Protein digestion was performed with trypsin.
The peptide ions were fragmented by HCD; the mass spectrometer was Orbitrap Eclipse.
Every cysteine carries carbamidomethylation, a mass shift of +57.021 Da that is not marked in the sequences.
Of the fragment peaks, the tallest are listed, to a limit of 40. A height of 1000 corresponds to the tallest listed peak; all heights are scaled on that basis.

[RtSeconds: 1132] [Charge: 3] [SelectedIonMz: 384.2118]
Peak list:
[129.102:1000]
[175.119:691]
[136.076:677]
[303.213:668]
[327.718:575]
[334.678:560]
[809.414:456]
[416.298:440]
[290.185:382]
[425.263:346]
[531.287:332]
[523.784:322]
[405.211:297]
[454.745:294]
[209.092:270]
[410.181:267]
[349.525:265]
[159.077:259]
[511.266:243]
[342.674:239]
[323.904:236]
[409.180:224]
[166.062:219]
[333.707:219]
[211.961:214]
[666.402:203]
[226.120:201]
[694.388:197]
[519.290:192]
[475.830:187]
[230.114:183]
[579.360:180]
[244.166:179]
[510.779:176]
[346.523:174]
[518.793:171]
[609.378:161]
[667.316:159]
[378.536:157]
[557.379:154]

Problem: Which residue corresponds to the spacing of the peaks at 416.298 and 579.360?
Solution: The match is tyrosine (Y): gap 163.062, residue mass 163.063.

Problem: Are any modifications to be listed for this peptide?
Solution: The answer is no.

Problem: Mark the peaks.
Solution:
| m/z | ion |
|---|---|
| 175.119 | y1 |
| 136.076 | imm. Y |
| 303.213 | y2 |
| 809.414 | y6 |
| 416.298 | y3 |
| 290.185 | y4²⁺ |
| 405.211 | y6²⁺ |
| 454.745 | y7²⁺ |
| 226.120 | b2-NH3 |
| 694.388 | y5 |
| 519.290 | y8²⁺ 13C |
| 579.360 | y4 |
| 518.793 | y8²⁺ |
| 378.536 | parent-NH3³⁺ |

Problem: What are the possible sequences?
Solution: NKVDDYIKR
Estimated probability: 0.99

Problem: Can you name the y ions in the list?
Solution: y1, y2, y3, y4, y5, y6, y7 and y8.

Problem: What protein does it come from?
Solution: NEDD8-conjugating enzyme UBE2F (UBE2F, Q969M7), residues 174 to 182.

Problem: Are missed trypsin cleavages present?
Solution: The count is 2, after K2 and K8.